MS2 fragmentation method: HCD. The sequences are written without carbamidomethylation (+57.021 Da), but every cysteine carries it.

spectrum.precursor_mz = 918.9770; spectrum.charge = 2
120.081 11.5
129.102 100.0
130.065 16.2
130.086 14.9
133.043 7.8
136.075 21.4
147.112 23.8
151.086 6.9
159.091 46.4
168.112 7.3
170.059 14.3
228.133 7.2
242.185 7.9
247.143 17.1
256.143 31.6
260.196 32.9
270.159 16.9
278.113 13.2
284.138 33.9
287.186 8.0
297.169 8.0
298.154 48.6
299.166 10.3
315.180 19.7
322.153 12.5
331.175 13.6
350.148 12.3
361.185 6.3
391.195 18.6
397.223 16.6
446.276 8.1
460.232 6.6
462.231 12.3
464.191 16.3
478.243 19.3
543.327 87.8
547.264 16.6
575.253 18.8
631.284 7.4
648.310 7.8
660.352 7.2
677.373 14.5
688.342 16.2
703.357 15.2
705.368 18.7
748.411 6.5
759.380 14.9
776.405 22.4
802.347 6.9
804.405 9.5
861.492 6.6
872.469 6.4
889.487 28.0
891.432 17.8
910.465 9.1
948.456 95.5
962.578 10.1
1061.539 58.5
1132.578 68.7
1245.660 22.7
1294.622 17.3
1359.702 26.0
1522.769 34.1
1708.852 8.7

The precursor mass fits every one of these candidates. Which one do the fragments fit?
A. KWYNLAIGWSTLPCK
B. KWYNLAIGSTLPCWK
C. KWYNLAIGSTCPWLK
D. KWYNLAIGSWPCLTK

The answer is KWYNLAIGSTCPWLK, option C.

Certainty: very strong
Annotation: 129.10 is y(1)-H2O; 130.09 is y(1)-NH3; 133.04 is C(cam) immonium; 136.08 is Y immonium; 147.11 is y(1); 159.09 is W immonium; 228.13 is int. NL; 242.19 is y(2)-H2O; 256.14 is int. PW-CO; 260.20 is y(2); 278.11 is int. YN; 284.14 is int. PW; 287.19 is a(2); 297.17 is b(2)-H2O; 298.15 is b(2)-NH3; 315.18 is b(2); 322.15 is int. WY-CO; 350.15 is int. WY; 391.20 is int. YNL; 397.22 is int. PWL; 446.28 is y(3); 460.23 is b(3)-H2O; 462.23 is int. YNLA; 464.19 is int. WYN; 478.24 is b(3); 543.33 is y(4); 575.25 is b(4)-NH3; 677.37 is a(5); 688.34 is b(5)-NH3; 703.36 is y(5); 705.37 is b(5); 748.41 is a(6); 759.38 is b(6)-NH3; 776.41 is b(6); 804.41 is y(6); 861.49 is a(7); 872.47 is b(7)-NH3; 889.49 is b(7); 891.43 is y(7); 910.47 is precursor-NH3²⁺; 948.46 is y(8); 1061.54 is y(9); 1132.58 is y(10); 1245.66 is y(11); 1294.62 is b(11); 1359.70 is y(12); 1522.77 is y(13); 1708.85 is y(14)